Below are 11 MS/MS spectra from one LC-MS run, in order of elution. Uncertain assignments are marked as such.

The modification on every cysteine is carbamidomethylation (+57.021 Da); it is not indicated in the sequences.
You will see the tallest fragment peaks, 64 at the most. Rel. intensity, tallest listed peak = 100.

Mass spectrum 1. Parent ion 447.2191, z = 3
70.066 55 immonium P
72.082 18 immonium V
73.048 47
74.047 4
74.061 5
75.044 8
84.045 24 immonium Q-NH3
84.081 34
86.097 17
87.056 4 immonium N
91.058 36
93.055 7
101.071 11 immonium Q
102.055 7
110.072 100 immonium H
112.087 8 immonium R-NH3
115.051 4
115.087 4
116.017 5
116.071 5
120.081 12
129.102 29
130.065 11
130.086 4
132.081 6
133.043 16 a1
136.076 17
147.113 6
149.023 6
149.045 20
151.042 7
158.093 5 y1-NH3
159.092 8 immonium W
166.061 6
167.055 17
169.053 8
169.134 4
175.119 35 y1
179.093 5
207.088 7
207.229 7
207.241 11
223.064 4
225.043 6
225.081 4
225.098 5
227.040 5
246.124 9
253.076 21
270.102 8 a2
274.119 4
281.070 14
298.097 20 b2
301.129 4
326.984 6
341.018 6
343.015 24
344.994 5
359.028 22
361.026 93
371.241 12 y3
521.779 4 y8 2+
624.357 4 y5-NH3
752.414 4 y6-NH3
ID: CHSWQNRPVR (fairly high, 90%)
Mass error: -0.7 ppm
Matched intensity: 36%

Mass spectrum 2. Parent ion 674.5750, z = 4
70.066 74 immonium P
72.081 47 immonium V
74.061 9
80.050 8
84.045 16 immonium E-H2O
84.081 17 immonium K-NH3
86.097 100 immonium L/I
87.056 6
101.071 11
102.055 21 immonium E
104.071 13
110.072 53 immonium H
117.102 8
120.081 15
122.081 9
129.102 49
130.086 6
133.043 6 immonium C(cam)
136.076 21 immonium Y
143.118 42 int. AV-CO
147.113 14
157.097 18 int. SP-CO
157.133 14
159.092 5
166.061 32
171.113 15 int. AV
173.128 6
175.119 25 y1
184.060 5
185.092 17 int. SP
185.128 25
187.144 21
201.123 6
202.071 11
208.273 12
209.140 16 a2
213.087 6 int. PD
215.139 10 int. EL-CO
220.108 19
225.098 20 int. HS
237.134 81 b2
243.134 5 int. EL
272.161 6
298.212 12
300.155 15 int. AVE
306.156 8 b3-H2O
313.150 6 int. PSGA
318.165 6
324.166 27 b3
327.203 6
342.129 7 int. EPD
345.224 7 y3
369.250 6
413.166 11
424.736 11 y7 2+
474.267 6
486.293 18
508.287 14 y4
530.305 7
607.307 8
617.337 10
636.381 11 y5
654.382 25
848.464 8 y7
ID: VHSPSGAVEECHVSELEPDKYAVR (fairly high, 90%)
Mass error: +0.0 ppm
Matched intensity: 63%

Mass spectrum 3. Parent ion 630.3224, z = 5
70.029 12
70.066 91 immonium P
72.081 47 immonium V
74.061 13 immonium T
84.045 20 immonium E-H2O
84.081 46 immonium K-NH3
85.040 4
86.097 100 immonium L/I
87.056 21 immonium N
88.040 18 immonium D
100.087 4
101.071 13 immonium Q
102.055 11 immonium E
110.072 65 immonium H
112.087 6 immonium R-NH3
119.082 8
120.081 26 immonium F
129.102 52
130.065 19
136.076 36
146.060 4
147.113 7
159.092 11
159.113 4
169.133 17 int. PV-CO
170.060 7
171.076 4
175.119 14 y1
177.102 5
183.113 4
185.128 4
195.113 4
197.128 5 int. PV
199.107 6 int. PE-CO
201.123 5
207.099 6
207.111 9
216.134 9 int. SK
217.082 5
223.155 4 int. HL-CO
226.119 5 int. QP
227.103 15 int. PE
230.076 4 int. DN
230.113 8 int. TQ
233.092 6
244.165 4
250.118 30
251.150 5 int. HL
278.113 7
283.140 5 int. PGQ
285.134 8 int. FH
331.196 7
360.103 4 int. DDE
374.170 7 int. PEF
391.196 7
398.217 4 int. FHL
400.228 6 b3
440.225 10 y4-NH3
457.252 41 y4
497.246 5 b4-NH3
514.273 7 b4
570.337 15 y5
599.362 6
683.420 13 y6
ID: RKDNLNDDEVDSKTQPVPEFHLLPGQR (low, 60%)

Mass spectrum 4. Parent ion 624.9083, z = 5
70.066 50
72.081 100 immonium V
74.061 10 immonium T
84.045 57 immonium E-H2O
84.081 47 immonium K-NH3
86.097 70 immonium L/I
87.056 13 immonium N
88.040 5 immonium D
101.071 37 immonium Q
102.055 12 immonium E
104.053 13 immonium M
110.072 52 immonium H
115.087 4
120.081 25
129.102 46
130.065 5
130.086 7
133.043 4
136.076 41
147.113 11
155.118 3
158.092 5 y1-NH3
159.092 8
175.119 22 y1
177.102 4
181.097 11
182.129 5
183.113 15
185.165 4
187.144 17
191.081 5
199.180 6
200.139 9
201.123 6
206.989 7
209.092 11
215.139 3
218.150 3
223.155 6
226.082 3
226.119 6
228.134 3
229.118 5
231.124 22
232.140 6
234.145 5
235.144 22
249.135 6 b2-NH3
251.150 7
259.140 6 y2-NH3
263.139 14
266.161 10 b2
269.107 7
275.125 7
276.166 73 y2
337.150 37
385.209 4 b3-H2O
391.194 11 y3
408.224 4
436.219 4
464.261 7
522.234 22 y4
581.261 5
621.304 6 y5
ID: KHHLDGETEEERIRADIVENQVMDTR (low, 60%)

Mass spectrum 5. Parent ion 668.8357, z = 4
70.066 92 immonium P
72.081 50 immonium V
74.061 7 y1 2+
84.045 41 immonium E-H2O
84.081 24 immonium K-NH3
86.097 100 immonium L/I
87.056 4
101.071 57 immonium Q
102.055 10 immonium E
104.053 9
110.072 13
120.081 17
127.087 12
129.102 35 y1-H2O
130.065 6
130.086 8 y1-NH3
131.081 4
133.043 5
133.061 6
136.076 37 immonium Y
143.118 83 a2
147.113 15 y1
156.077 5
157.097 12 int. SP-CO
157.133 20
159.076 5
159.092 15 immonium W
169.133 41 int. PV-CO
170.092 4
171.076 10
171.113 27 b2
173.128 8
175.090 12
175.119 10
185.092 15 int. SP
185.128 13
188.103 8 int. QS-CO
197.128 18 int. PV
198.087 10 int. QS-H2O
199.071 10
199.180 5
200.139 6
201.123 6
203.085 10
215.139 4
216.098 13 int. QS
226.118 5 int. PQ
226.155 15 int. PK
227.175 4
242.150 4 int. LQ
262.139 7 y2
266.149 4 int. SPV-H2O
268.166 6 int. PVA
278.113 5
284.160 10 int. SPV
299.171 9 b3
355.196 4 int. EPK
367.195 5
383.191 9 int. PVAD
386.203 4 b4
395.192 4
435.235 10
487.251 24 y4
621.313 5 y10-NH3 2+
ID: GLQSPVADYEEPKIQWSKEPQDK (fairly high, 90%)
Mass error: +0.3 ppm
Matched intensity: 78%

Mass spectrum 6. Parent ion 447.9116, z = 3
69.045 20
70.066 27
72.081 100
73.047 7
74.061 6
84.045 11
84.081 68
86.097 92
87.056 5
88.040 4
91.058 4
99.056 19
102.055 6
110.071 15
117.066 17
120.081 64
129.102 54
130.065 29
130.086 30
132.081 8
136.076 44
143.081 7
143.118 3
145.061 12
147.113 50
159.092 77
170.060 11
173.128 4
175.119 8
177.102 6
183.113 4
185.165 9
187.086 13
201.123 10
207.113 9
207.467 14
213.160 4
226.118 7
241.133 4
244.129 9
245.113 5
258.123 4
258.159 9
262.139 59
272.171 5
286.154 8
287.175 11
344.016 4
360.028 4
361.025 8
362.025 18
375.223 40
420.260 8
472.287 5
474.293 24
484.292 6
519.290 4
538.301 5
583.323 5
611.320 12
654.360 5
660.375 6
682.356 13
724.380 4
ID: no peptide assigned

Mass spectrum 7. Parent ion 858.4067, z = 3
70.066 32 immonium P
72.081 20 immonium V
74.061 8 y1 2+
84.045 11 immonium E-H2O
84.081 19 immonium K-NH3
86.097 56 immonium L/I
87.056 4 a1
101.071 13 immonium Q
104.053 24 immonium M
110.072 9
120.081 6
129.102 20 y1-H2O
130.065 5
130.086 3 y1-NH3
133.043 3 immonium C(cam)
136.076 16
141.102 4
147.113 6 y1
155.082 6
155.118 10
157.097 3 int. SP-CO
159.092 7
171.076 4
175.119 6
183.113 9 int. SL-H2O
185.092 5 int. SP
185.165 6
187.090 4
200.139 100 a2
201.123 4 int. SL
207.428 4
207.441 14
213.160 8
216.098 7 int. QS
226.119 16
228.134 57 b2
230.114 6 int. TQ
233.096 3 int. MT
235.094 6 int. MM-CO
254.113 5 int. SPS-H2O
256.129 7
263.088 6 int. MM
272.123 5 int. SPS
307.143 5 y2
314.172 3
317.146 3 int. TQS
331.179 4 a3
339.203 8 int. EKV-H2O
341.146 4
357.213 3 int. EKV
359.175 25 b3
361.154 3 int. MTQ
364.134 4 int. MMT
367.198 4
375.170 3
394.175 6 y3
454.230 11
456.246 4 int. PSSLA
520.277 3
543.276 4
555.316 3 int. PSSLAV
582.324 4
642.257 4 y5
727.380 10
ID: NIMMTQSPSSLAVSAGEKVTM[Oxidation]SCK (fairly high, 85%)
Mass error: -0.9 ppm
Matched intensity: 74%

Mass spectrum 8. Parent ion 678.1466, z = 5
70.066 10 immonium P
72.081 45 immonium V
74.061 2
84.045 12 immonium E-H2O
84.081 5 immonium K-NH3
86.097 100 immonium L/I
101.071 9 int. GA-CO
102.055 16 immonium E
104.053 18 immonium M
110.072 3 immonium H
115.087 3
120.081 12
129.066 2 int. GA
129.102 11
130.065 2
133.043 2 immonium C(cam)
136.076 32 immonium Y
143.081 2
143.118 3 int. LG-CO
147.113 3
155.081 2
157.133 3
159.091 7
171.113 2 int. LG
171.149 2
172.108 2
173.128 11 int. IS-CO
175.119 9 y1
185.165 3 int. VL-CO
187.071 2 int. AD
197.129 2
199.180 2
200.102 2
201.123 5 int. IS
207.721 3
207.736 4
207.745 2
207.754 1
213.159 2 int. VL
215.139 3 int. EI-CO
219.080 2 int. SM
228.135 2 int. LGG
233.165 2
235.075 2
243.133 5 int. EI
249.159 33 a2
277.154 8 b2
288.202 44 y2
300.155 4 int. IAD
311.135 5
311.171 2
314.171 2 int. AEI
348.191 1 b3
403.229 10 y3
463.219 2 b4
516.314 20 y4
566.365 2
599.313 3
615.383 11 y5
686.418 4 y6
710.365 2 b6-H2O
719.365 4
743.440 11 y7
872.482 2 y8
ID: YIADKHNMLGGCPKERAEISMLEGAVLDIR (fairly high, 90%)
Mass error: +0.6 ppm
Matched intensity: 84%

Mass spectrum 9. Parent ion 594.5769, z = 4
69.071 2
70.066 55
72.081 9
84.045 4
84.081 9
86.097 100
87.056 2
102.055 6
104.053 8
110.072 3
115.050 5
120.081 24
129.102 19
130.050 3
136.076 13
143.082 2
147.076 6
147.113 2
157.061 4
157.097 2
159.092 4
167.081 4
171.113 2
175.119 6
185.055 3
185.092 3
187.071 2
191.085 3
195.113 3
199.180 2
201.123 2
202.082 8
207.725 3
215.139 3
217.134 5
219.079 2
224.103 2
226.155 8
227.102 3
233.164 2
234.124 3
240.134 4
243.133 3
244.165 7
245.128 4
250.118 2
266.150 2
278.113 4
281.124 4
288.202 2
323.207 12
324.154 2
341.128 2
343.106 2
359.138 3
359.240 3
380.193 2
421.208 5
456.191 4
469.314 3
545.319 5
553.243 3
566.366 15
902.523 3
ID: no reliable match

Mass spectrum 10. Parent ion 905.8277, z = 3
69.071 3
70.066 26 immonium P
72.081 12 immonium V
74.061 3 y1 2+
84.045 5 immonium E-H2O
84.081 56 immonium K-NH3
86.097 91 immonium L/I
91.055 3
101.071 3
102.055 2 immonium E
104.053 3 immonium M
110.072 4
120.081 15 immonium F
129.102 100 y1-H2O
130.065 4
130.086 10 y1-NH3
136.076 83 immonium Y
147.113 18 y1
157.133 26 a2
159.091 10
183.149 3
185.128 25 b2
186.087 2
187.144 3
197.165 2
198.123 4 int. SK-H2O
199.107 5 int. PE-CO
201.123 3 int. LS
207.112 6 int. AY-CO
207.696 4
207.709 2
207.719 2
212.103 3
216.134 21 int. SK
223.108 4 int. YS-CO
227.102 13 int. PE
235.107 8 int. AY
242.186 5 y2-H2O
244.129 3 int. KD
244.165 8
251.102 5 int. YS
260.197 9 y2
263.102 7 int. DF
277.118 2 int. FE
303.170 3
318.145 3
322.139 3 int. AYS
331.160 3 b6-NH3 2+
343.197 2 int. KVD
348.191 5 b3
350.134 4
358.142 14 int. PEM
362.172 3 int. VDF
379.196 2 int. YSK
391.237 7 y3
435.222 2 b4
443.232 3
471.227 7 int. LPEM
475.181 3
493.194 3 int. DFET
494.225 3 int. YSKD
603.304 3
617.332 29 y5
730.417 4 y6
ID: IAYSKDFETLKVDFLSKLPEMLK (fairly high, 90%)
Mass error: +0.3 ppm
Matched intensity: 90%

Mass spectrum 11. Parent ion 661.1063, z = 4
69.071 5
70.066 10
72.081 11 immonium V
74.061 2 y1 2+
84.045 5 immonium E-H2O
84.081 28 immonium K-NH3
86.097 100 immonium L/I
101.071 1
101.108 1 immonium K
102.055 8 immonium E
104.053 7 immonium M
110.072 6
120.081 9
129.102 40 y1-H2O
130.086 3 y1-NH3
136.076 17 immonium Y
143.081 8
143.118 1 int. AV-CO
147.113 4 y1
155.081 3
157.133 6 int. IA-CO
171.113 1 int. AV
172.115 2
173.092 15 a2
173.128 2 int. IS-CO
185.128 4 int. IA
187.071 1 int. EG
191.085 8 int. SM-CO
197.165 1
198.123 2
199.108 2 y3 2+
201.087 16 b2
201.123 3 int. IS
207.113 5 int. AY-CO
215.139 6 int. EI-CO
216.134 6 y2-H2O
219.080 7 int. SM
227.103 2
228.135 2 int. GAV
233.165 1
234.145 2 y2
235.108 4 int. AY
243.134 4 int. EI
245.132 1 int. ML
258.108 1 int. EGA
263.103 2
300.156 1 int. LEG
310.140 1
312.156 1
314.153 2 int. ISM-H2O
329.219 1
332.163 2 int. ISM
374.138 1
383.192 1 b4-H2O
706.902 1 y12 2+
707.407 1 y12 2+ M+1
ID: AEISMLEGAVLDIRYGVSRIAYSK (low, 60%)

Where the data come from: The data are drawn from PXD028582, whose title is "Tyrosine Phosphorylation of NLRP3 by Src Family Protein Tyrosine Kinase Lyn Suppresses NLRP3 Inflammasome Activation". Taxonomy: Mus musculus. The study asks how the NLRP3 inflammasome is regulated, focusing on tyrosine phosphorylation of NLRP3 by the Src family kinase Lyn after inflammasome stimulation. Mass spectrometry was used to map phosphorylation sites on NLRP3, identifying Tyr918. Only one run is deposited, apparently from ATP-stimulated material. Proteolysis was carried out with trypsin. The spectra were recorded on Q Exactive HF.